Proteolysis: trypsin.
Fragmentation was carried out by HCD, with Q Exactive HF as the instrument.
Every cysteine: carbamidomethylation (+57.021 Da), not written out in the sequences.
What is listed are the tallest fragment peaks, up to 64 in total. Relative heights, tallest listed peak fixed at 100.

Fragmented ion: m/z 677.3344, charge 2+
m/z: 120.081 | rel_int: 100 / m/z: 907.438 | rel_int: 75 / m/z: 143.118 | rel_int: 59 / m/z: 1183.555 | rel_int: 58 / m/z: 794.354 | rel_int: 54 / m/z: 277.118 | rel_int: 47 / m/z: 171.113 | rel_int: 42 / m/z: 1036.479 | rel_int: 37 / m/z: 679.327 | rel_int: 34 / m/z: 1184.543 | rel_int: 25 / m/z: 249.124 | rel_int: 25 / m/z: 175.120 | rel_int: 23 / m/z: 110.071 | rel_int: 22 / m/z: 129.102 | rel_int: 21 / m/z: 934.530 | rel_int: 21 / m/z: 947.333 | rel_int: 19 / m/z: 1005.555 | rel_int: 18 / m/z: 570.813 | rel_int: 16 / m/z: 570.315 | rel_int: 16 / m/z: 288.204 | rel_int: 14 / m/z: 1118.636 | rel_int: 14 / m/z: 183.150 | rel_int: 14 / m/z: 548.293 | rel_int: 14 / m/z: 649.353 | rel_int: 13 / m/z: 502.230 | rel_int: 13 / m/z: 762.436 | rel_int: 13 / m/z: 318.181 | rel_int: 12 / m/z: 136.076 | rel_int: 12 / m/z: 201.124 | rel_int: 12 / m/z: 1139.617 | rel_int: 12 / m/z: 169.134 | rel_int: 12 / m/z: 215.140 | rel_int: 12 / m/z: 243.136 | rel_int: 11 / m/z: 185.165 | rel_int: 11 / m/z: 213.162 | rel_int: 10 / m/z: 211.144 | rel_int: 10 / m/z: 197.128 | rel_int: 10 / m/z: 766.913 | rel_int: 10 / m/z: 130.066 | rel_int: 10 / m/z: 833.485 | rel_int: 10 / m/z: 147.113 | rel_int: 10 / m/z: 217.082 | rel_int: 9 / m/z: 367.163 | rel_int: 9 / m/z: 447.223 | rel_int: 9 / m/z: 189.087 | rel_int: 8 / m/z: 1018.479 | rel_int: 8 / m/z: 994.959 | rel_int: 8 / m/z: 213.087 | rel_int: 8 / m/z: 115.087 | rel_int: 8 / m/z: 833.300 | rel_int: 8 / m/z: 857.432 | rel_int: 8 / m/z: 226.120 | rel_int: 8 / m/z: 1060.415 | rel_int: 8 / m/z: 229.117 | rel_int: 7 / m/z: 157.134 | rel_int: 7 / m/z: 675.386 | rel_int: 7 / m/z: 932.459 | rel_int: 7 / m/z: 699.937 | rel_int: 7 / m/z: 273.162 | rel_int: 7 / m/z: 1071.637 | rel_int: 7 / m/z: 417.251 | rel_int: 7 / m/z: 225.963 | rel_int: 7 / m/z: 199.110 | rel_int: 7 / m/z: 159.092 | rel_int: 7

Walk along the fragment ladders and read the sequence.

A neutral mass of 1352.654 Da follows from the precursor at m/z 677.3344 with charge 2+.

y series, read from the C-terminus, beginning at water plus a proton (19.018):
y1 175.120: +156.102 = R
y2 288.204: +113.084 = L/I
y3 417.251: +129.047 = E
y4 548.293: +131.042 = M
y5 679.327: +131.034 = M
y6 794.354: +115.027 = D
y7 907.438: +113.084 = L/I
y8 1036.479: +129.041 = E
y9 1183.555: +147.076 = F
Difference between MH+ and the last y ion: 170.11 = a gap that fits A + V, or G + L/I (order open)

Series: b; read from: N-terminus; start: a proton (1.007):
b2 171.113: +170.106 = a gap that fits A + V, or G + L/I (order open)
b3 318.181: +147.068 = F
b4 447.223: +129.042 = E

That gives [gap 170.106]FELDMMELR; these steps do not settle the rest. L is written for L/I.

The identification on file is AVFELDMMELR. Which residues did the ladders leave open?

The gap of 170.106 is AV, calculated 170.106.
The whole peptide comes to 1352.647 Da, against 1352.654 measured.

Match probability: 99%
Annotated peaks: 120.081: imm. F, 143.118: a2, 171.113: b2, 175.120: y1, 201.124: internal LD-CO, 215.140: internal EL-CO, 229.117: internal LD, 243.136: internal EL, 249.124: internal FE-CO, 277.118: internal FE, 288.204: y2, 318.181: b3, 417.251: y3, 447.223: b4, 548.293: y4, 679.327: y5, 794.354: y6, 907.438: y7, 1018.479: y8-H2O, 1036.479: y8, 1183.555: y9